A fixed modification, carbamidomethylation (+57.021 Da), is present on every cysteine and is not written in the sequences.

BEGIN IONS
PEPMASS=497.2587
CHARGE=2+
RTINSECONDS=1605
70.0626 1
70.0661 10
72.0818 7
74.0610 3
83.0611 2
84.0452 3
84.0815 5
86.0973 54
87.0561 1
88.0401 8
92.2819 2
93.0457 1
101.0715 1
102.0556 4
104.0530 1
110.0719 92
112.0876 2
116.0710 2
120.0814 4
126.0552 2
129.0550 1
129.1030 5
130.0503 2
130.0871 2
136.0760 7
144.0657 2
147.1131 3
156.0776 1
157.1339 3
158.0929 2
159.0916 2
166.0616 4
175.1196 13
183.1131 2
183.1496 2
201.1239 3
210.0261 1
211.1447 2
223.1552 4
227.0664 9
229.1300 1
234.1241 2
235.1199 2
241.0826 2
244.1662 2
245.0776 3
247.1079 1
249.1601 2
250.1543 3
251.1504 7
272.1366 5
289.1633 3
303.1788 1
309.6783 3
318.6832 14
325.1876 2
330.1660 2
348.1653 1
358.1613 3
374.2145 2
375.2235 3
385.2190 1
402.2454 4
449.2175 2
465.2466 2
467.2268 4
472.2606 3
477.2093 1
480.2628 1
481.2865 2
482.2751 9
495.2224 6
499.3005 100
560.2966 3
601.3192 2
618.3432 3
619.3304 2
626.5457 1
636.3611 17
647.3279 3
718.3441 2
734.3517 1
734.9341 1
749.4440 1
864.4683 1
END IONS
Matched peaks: 175.1196 = y1 +R; 289.1633 = y2 +N; 402.2454 = y3 +L; 499.3005 = y4 +P; 250.1543 = y4^2; 636.3611 = y5 +H; 318.6832 = y5^2; 749.4440 = y6 +L; 375.2235 = y6^2; 864.4683 = y7 +D; 130.0503 = b1 +[+42.0106]-S; 245.0776 = b2 +D; 358.1613 = b3 +L; 495.2224 = b4 +H; 158.0929 = y1-NH3; 272.1366 = y2-NH3; 385.2190 = y3-NH3; 481.2865 = y4-H2O; 482.2751 = y4-NH3; 619.3304 = y5-NH3; 227.0664 = b2-H2O; 477.2093 = b4-H2O; 102.0556 = a1; 330.1660 = a3; 467.2268 = a4; 183.1496 = internal PL-CO; 211.1447 = internal PL; 223.1552 = internal LH-CO; 235.1199 = internal HP; 251.1504 = internal LH; 325.1876 = internal PLN; 70.0661 = immonium P; 86.0973 = immonium L/I; 87.0561 = immonium N; 88.0401 = immonium D; 110.0719 = immonium H; 112.0876 = immonium R-NH3
Interpretation: [+42.0106]-SDLHPLNR
Confidence: very strong
PTMs: acetylation on the N-terminus
Calculated mass: 992.5039 Da
Share of listed intensity explained: 78%
Backbone bonds with an ion: 7 of 7
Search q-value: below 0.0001
Measured neutral mass: 992.503 Da
Stretches of unproven order: none

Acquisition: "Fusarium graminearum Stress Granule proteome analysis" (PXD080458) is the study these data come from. In terms of species, the sample is from Fusarium graminearum. Sample conditions: extract: stress granule-enriched fraction. Proteolytic enzyme: trypsin. For these measurements the instrument was Q Exactive.